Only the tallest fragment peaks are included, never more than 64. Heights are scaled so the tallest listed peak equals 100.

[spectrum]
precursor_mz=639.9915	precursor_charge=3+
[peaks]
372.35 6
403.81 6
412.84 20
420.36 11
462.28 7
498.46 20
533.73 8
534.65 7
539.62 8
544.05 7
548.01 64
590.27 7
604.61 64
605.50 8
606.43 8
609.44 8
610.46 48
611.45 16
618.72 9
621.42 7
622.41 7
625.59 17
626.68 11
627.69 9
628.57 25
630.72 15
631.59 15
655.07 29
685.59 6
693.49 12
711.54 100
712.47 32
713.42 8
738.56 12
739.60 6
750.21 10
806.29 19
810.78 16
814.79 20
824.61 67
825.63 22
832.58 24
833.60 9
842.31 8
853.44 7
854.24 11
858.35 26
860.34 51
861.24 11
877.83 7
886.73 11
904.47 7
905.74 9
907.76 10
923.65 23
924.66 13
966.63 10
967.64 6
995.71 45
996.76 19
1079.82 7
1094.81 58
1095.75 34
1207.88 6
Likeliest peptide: KAQVEEFYVITW[Trp->Kynurenin]ESGK [90%]
Theoretical neutral mass: 1916.9520 Da
Error: +0.4 ppm
Matched intensity: 72%
Measured neutral mass: 1916.953 Da
Fragment matches:
412.84  y_7(2+)
420.36  y_4
462.28  y_8(2+)
498.46  b_8(2+)
544.05  y_9(2+)
548.01  b_9(2+)
604.61  b_10(2+)
610.46  y_5
611.45  y_5+i
655.07  b_11(2+)
685.59  b_6
693.49  y_6-H2O
711.54  y_6
712.47  y_6+i
750.21  b_12(2+)
814.79  b_13(2+)
824.61  y_7
825.63  y_7+i
832.58  b_7
833.60  b_7+i
858.35  b_14(2+)
860.34  y_14(2+)
886.73  b_15(2+) or y_15-H2O(2+)
923.65  y_8
924.66  y_8+i
995.71  b_8
996.76  b_8+i
1094.81  b_9
1095.75  b_9+i
1207.88  b_10

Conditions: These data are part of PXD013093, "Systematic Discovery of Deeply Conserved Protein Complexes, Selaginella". This one is from Selaginella moellendorffii. Sample details: run type: fraction series; material: green tissue; extract: native protein extract, size exclusion chromatography; fraction: SEC fraction 12. Protease used: trypsin. The mass spectrometer used for acquisition was Orbitrap Fusion Lumos. The fragment scans are low resolution (about ±0.5 m/z).